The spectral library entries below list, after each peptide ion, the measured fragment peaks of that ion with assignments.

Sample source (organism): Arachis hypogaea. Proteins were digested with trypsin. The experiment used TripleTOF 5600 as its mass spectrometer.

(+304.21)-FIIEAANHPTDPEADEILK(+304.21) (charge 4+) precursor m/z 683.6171
{110.073, 547} [immonium H]
{136.081, 297}
{141.095, 264}
{143.102, 325}
{147.112, 202}
{159.092, 219}
{162.097, 202}
{163.102, 233}
{163.113, 312}
{175.119, 254}
{201.182, 749}
{203.190, 254}
{205.191, 187}
{219.191, 502}
{245.082, 248}
{304.173, 140}
{305.215, 329}
{314.135, 123} [int. PTD]
{323.216, 202}
{339.202, 124}
{374.241, 128}
{376.253, 147}
{404.285, 172}
{413.174, 248}
{418.293, 280}
{424.288, 139} [a1]
{429.257, 185}
{434.253, 311}
{442.265, 124}
{451.315, 999} [y1]
{451.333, 546}
{452.273, 358} [b1]
{452.292, 298}
{491.280, 180}
{537.369, 113} [a2]
{548.380, 140}
{552.362, 92}
{564.383, 188}
{564.409, 547} [y2]
{565.346, 98}
{565.367, 311} [b2]
{567.346, 97}
{588.396, 124}
{591.281, 101}
{604.361, 126}
{608.312, 140}
{619.374, 118}
{635.347, 93}
{636.297, 94}
{639.391, 108}
{647.393, 147}
{652.321, 108}
{662.305, 121}
{663.377, 139}
{663.401, 140}
{675.351, 116}
{677.496, 138} [y3]
{678.432, 172} [b3]
{678.468, 155}
{709.363, 81} [y10-NH3(2+)]
{711.339, 107}
{718.401, 117}
{726.292, 93}
{727.385, 96}
{731.390, 107}
{732.478, 112}
{733.355, 85}
{736.425, 97}
{748.427, 131}
{757.380, 171}
{757.411, 140} [b11(2+)]
{757.896, 172} [y11-NH3(2+)]
{766.486, 105}
{775.470, 127}
{785.455, 82}
{801.357, 81}
{807.467, 188}
{808.509, 93}
{855.334, 92}
{870.438, 107} [b13(2+)]
{876.509, 97}
{876.559, 117}
{878.518, 170} [b5]
{896.468, 97}
{905.468, 108}
{921.554, 116} [y5]
{929.519, 96}
{949.552, 229} [b6]
{960.498, 108}
{963.468, 143} [b15(2+)]
{992.529, 142}
{1028.010, 199} [b16(2+)]
{1062.653, 81}
{1063.604, 132} [b7]
{1089.600, 82}
{1099.594, 139}
{1172.648, 92}
{1199.688, 140}
{1810.908, 96} [b14]
{2027.063, 96}
Reliability: 99%

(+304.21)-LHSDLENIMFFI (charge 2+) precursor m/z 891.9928
{110.073, 14} [immonium H]
{141.099, 14}
{143.106, 12}
{162.098, 13}
{200.144, 12}
{201.182, 20}
{203.184, 11}
{219.191, 21}
{229.120, 14}
{251.121, 29}
{255.085, 19}
{259.097, 33}
{267.150, 78} [int. FF-CO]
{279.124, 34}
{279.168, 77} [y2]
{279.181, 38}
{295.145, 59} [int. FF]
{295.160, 17}
{305.212, 20} [intact tag]
{321.693, 14}
{357.171, 20}
{379.209, 65}
{381.177, 11}
{390.302, 15} [a1]
{399.150, 12}
{418.273, 11}
{418.296, 75} [b1]
{426.198, 12}
{430.333, 17}
{451.312, 31}
{527.365, 17} [a2]
{548.290, 18} [b7-H2O(2+)]
{548.309, 16}
{555.332, 35}
{555.359, 58} [b2]
{556.783, 31}
{556.809, 16}
{558.303, 28}
{559.238, 18}
{579.377, 18}
{597.400, 17}
{613.350, 13}
{614.359, 28}
{614.834, 20}
{642.388, 14} [b3]
{643.387, 15}
{671.348, 18}
{696.277, 16}
{696.316, 12}
{705.436, 11}
{739.393, 18} [b4-H2O]
{752.886, 43} [b10(2+)]
{753.407, 16}
{757.409, 71} [b4]
{794.419, 18}
{809.370, 24}
{842.495, 26} [a5]
{870.483, 29}
{870.492, 44} [b5]
{870.534, 22}
{922.471, 24}
{981.536, 26} [b6-H2O]
{999.525, 62}
{999.538, 134} [b6]
{999.557, 31}
{999.588, 12}
{1068.557, 27}
{1085.587, 34} [a7]
{1085.603, 12}
{1095.551, 23} [b7-H2O]
{1096.550, 31} [b7-NH3]
{1113.537, 67}
{1113.575, 999} [b7]
{1113.613, 58}
{1113.640, 26}
{1113.667, 13}
{1181.637, 28}
{1198.642, 17}
{1198.669, 160} [a8]
{1198.691, 31}
{1208.656, 27} [b8-H2O]
{1225.637, 12}
{1226.610, 31}
{1226.657, 85}
{1226.664, 561} [b8]
{1226.710, 34}
{1227.634, 18}
{1339.698, 12} [b9-H2O]
{1357.627, 16}
{1357.677, 51}
{1357.703, 169} [b9]
{1357.735, 67}
{1358.785, 11}
{1476.770, 18}
{1476.783, 11}
{1487.750, 14} [b10-NH3]
{1505.744, 23}
{1651.827, 22} [b11]
{1720.924, 22}
{1782.870, 30}
Reliability: 99%

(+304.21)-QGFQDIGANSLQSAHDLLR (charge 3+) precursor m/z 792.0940
{110.072, 157} [immonium H]
{139.089, 69}
{141.095, 75}
{143.105, 165}
{145.102, 105}
{147.112, 91}
{161.114, 79}
{163.112, 79}
{175.119, 297} [y1]
{201.125, 94} [int. SL]
{201.185, 209}
{202.086, 101}
{219.193, 135}
{221.197, 77}
{244.095, 161}
{251.142, 112}
{253.094, 176} [int. HD]
{255.088, 203}
{259.096, 94}
{276.136, 90} [int. FQ]
{305.209, 155} [intact tag]
{312.131, 60}
{324.128, 109} [int. AHD]
{330.141, 60} [int. GANS]
{333.164, 60}
{348.170, 56}
{352.195, 92}
{391.163, 69} [int. FQD]
{398.200, 57}
{401.282, 278} [y3]
{401.296, 308}
{411.159, 134} [int. SAHD]
{420.245, 79}
{433.269, 502} [b1]
{437.212, 57} [int. AHDL]
{451.319, 159}
{490.288, 329} [b2]
{490.306, 76}
{516.315, 187} [y4]
{522.199, 74}
{524.258, 76}
{592.350, 71}
{609.355, 71} [a3]
{609.380, 131}
{637.350, 195} [b3]
{637.373, 161}
{653.377, 187} [y5]
{661.828, 64}
{704.425, 161}
{724.379, 56}
{724.402, 90} [y6]
{724.429, 94}
{765.412, 230} [b4]
{765.446, 60}
{808.438, 67}
{811.423, 333}
{811.453, 341} [y7]
{811.490, 79}
{817.477, 111}
{817.517, 82}
{863.428, 86} [b5-NH3]
{879.447, 57}
{880.402, 202}
{880.429, 60}
{880.442, 999} [b5]
{880.477, 262}
{904.473, 84}
{921.501, 68} [y8-H2O]
{921.509, 158}
{922.462, 182} [y8-NH3]
{922.491, 109}
{922.530, 60}
{930.591, 76}
{939.470, 288}
{939.499, 372} [y8]
{939.534, 150}
{975.519, 116} [b6-H2O]
{993.498, 79}
{993.533, 176} [b6]
{1034.548, 78}
{1050.545, 98}
{1050.553, 78} [b7]
{1050.598, 56}
{1051.576, 68}
{1052.572, 139} [y9]
{1052.599, 90}
{1092.535, 58}
{1121.578, 143} [b8]
{1121.638, 65}
{1139.607, 138} [y10]
{1139.640, 60}
{1235.649, 83} [b9]
{1253.673, 86} [y11]
{1254.658, 60}
{1364.695, 75} [y13-NH3]
{1381.692, 90}
{1381.729, 75} [y13]
{1381.767, 78}
{1583.846, 79}
{2374.184, 115}
Reliability: 99%

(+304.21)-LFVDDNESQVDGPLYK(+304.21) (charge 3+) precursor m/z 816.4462
{110.073, 144}
{136.077, 357} [immonium Y]
{138.044, 144}
{143.104, 233}
{145.111, 177}
{147.110, 199}
{161.114, 154}
{162.096, 210}
{163.111, 165}
{186.099, 144}
{188.109, 177}
{201.174, 144}
{201.185, 487}
{203.186, 179}
{205.194, 143}
{211.132, 210}
{215.125, 143}
{219.195, 738}
{221.196, 291}
{244.096, 156}
{253.086, 174}
{255.088, 999}
{257.095, 643}
{259.096, 221}
{267.095, 155}
{267.106, 144}
{285.105, 159}
{296.130, 135}
{305.198, 225}
{305.217, 469}
{323.221, 187}
{362.222, 210}
{362.236, 155}
{365.204, 142}
{384.188, 148}
{401.191, 255}
{403.202, 177}
{418.294, 942} [b1]
{420.245, 180}
{447.330, 137}
{451.313, 988} [y1]
{451.339, 122}
{475.306, 312}
{484.175, 144}
{538.353, 205}
{565.367, 432} [b2]
{588.400, 298}
{608.366, 126}
{614.358, 166}
{614.383, 621} [y2]
{621.408, 144}
{621.439, 227}
{664.416, 313}
{664.459, 209}
{679.353, 123}
{717.451, 476}
{727.467, 167} [y3]
{774.443, 210}
{779.447, 320} [b4]
{779.486, 254}
{824.520, 497} [y4]
{881.528, 289} [y5]
{882.551, 144}
{894.474, 287} [b5]
{898.519, 166}
{903.471, 166}
{960.505, 133}
{960.540, 255}
{994.539, 154}
{996.536, 332}
{996.582, 344} [y6]
{997.567, 217}
{1009.477, 137}
{1009.530, 179}
{1031.549, 254}
{1032.583, 143}
{1089.582, 168}
{1109.589, 185}
{1114.550, 143}
{1114.601, 535}
{1114.632, 177}
{1132.578, 124}
{1137.558, 167}
{1137.573, 331} [b7]
{1206.615, 157} [b8-H2O]
{1213.644, 209}
{1213.707, 167}
{1224.597, 133}
{1224.611, 191} [b8]
{1225.573, 143}
{1231.667, 199}
{1336.755, 156}
{1353.662, 192}
{1377.755, 186}
{1377.793, 399}
{1377.846, 177}
{1631.965, 287}
{1632.353, 421}
{1632.425, 360}
{1632.870, 975}
Reliability: 99%

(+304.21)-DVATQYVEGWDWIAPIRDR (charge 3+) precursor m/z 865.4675
{130.068, 86}
{132.082, 56}
{136.078, 233} [immonium Y]
{141.101, 39}
{143.106, 49}
{145.102, 47}
{147.109, 41}
{159.094, 298} [immonium W]
{163.113, 51}
{175.122, 287} [y1]
{183.150, 62}
{187.089, 51}
{187.112, 39}
{191.123, 54}
{201.184, 131}
{203.186, 43}
{212.107, 45}
{215.105, 45}
{219.191, 64}
{221.197, 47}
{230.115, 73} [int. TQ]
{244.109, 53} [int. GW]
{259.092, 79}
{272.172, 75}
{274.119, 41}
{286.146, 54}
{290.144, 63} [y2]
{301.157, 43}
{302.120, 39}
{369.187, 65}
{420.239, 604} [b1]
{421.232, 41}
{421.256, 49}
{465.248, 55}
{482.273, 47} [int. PIRD]
{491.308, 64} [a2]
{500.285, 47}
{519.289, 96}
{519.314, 216} [b2]
{553.302, 56}
{562.346, 38} [a3]
{571.312, 51} [y9(2+)]
{590.319, 72}
{590.344, 265} [b3]
{638.370, 39} [y5-H2O]
{639.351, 116} [y5-NH3]
{639.374, 80}
{656.371, 56}
{656.387, 55} [y5]
{656.399, 46}
{666.405, 49}
{673.368, 62}
{673.378, 60} [b4-H2O]
{673.404, 41}
{691.395, 107} [b4]
{709.425, 75}
{710.388, 190} [y6-NH3]
{727.430, 69} [y6]
{780.481, 49}
{801.428, 62} [b5-H2O]
{801.487, 39}
{819.419, 114}
{819.450, 208} [b5]
{819.479, 96}
{823.485, 62} [y7-NH3]
{852.456, 60}
{852.490, 81}
{870.500, 49}
{954.516, 58} [a6]
{966.561, 54}
{982.474, 63}
{982.510, 167} [b6]
{1008.602, 47}
{1009.557, 82} [y8-NH3]
{1010.544, 55}
{1026.557, 54}
{1026.579, 330} [y8]
{1026.595, 72}
{1026.626, 41}
{1038.507, 54} [y17(2+)]
{1081.560, 71}
{1081.583, 68} [b7]
{1088.062, 64} [y18(2+)]
{1124.574, 43} [y9-NH3]
{1145.559, 77}
{1210.605, 106} [b8]
{1210.652, 54}
{1225.110, 67}
{1225.634, 75}
{1324.657, 39}
{1367.659, 54} [y11-NH3]
{1367.714, 54}
{1384.709, 77} [y11]
{1453.748, 60} [b10]
{1496.708, 47} [y12-NH3]
{2175.058, 107} [y18]
{2291.163, 97}
{2452.158, 44}
{2576.302, 54}
{2594.299, 999}
Reliability: 99%